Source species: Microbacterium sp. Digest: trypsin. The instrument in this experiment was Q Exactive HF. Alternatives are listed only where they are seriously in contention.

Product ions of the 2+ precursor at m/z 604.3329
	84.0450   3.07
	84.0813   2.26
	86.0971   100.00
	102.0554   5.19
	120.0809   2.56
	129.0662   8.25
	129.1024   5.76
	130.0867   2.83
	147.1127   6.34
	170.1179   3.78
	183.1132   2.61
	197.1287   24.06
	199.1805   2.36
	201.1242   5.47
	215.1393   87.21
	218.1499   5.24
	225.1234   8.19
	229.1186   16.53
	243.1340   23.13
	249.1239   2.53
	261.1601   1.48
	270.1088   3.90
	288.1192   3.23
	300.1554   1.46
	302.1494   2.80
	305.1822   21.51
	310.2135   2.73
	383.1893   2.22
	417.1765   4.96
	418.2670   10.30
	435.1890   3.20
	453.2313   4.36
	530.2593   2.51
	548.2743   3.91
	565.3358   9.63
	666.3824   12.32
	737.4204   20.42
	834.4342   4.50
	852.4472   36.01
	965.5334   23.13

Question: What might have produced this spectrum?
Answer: EIIDATFLSAK (prob. 99%)

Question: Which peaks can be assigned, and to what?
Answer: 86.0971 [L/I immonium], 215.1393 [a2], 852.4472 [y8], 243.1340 [b2], 965.5334 [y9], 305.1822 [y3], 737.4204 [y7], 229.1186 [internal ID], 666.3824 [y6], 418.2670 [y4], 565.3358 [y5], 225.1234 [b2-H2O], 147.1127 [y1], 129.1024 [y1-H2O], 201.1242 [y2-NH3], 218.1499 [y2], 102.0554 [a1], 834.4342 [y8-H2O], 453.2313 [b4-H2O], 270.1088 [internal DAT-H2O], 288.1192 [internal DAT], 435.1890 [internal DATF], 84.0450 [E-H2O immonium], 130.0867 [y1-NH3], 120.0809 [F immonium], 249.1239 [internal TF], 84.0813 [K-NH3 immonium], 261.1601 [internal FL], 300.1554 [internal IDA]

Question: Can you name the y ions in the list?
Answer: y1, y2, y3, y4, y5, y6, y7, y8 and y9.